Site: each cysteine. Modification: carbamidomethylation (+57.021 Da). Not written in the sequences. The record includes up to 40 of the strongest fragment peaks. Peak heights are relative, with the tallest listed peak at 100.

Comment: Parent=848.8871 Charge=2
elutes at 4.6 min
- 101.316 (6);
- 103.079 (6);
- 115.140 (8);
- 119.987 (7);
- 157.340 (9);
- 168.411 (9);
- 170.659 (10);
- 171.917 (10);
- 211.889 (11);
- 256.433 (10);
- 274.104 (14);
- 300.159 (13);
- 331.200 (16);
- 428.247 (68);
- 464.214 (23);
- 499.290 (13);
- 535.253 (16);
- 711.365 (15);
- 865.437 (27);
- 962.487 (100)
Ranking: {"DSATSEGSPPGPDAPPSK": "fairly confident"}
Modified residues: none
Monoisotopic mass: 1695.7588 Da
Precursor error: +0.5 ppm
Explained intensity: 74%
Bonds covered: 7 of 17
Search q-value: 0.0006
Annotated peaks: b3 (274.104), y3 (331.200), y4 (428.247), int. PPGPD (464.214), y5 (499.290), int. PPGPDA (535.253), y7 (711.365), y9 (865.437), y10 (962.487)

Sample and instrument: Sample conditions: material: cells. Protease: trypsin. The mass spectrometer was Orbitrap Fusion Lumos.